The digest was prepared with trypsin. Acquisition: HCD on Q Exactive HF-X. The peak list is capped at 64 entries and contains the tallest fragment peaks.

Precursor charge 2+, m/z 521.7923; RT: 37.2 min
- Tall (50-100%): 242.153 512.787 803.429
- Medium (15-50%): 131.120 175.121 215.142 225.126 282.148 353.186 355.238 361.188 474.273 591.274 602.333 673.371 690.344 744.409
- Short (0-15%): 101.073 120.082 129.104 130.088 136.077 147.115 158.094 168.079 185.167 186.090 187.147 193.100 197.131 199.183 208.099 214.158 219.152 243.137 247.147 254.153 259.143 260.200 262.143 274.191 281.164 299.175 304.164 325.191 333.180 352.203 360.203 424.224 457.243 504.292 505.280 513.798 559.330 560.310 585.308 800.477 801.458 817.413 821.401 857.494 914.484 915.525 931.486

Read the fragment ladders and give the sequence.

The precursor ion (m/z 521.7923, charge 2+) has a neutral mass of 1041.570 Da.

y fragments, read from the C-terminus, starting with one water and one proton (19.018):
y1 175.121: +156.103 = R
y2 304.164: +129.043 = E
y3 361.188: +57.024 = G
y4 474.273: +113.085 = L/I
y5 602.333: +128.060 = Q
y6 673.371: +71.038 = A
y7 744.409: +71.038 = A
y8 857.494: +113.085 = L/I
What remains between the final y ion and the whole peptide (MH+)? 185.08 = possibly A + N, or G + Q

Stepping through the b ions from the N-terminus, beginning from a proton (1.007):
b2 186.090: +185.083 = possibly A + N, or G + Q
b3 299.175: +113.085 = L/I

So far the sequence reads (185.083 Da)LAAQLGER, with masses in place of the unread parts. L is written for L/I.

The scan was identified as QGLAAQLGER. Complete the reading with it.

QG weighs 185.080, for the gap of 185.083.
Peptide mass: 1041.557 Da (calculated).

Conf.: almost certain, 99%
Fragment annotation: {"a1": 101.073, "a2": 158.094, "b2-H2O": 168.079, "y1": 175.121, "b2": 186.090, "int GLA": 242.153, "b3-H2O": 281.164, "b3-NH3": 282.148, "b3": 299.175, "y2": 304.164, "b4-H2O": 352.203, "b4-NH3": 353.186, "y3": 361.188, "b5-NH3": 424.224, "y4-NH3": 457.243, "y4": 474.273, "prec-H2O++": 512.787, "y5-NH3": 585.308, "y5": 602.333, "y6": 673.371, "y7": 744.409, "y8": 857.494}